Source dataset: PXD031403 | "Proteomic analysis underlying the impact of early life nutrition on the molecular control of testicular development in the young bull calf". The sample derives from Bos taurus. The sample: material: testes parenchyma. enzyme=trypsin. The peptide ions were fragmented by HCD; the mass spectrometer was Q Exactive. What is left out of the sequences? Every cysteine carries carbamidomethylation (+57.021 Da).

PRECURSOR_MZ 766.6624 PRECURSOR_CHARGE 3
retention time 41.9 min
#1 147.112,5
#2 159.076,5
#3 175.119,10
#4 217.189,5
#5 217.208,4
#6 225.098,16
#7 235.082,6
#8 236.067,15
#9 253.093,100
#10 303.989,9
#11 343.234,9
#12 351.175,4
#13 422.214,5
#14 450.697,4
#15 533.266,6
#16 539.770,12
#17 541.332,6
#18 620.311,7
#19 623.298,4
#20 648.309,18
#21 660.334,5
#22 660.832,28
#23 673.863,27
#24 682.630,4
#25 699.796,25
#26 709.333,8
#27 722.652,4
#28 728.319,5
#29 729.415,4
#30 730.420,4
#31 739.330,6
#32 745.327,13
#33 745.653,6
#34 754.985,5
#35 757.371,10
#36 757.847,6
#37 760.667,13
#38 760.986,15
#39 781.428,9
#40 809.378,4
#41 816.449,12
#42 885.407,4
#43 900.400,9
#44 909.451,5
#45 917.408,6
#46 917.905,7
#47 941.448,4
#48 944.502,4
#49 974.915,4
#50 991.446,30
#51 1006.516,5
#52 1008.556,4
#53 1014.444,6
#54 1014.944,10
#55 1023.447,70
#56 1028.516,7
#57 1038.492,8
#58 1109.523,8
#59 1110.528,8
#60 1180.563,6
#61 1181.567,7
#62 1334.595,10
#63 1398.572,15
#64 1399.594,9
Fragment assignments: [(175.119, "y1 +R"), (533.266, "y5"), (809.378, "y7 +FE"), (1398.572, "y12"), (699.796, "y12^2"), (917.408, "y16^2"), (974.915, "y17^2 +D"), (1023.447, "y18^2 +P"), (682.630, "y18^3"), (728.319, "y19^3 +H"), (253.093, "b2 +DH"), (900.400, "b8"), (450.697, "b8^2"), (885.407, "y16-CH4SO^2"), (991.446, "y18-CH4SO^2"), (1014.444, "y18-H2O^2"), (235.082, "b2-H2O"), (745.327, "b7-H2O"), (225.098, "a2"), (760.986, "parent-NH3^3"), (648.309, "internal PDLQGH"), (917.905, "y16^2 iso1"), (1014.944, "y18-H2O^2 iso1")]
Peptide call: DHPDLQGHPTDEM(+15.99)FESVGDR (90%)
Modifications: oxidation on M13
Chemical formula: C95H140N28O37S
Bonds covered: 8 of 19
Neutral mass: 2296.965 Da
Order not shown by the fragments: L5-H8, P9-M13, F14-E15, S16-D19